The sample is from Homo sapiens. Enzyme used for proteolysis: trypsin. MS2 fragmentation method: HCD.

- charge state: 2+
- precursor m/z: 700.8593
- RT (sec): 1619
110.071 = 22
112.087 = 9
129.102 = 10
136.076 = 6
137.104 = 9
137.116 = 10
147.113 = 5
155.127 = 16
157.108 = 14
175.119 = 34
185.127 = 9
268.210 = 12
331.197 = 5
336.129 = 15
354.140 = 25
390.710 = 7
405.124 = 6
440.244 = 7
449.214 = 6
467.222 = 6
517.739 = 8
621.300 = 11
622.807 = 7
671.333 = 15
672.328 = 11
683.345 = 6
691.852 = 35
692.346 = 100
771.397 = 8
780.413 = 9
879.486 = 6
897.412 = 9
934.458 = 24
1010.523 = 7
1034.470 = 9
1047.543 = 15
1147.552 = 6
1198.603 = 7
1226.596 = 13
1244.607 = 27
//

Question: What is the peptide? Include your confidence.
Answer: RPLHFEVMSER
ID confidence: very high

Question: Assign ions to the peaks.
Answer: 175.119 [y1], 621.300 [y5], 897.412 [y7], 449.214 [y7 2+], 1034.470 [y8], 517.739 [y8 2+], 1147.552 [y9], 1244.607 [y10], 622.807 [y10 2+], 780.413 [b6], 390.710 [b6 2+], 879.486 [b7], 440.244 [b7 2+], 1010.523 [b8], 1226.596 [b10], 157.108 [y1-H2O], 1198.603 [a10], 691.852 [prec-H2O 2+], 692.346 [prec-NH3 2+], 110.071 [immonium H], 112.087 [immonium R-NH3]

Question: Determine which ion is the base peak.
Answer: The ion prec-NH3 2+ gives the peak at m/z 692.346; it corresponds to the whole peptide after loss of ammonia.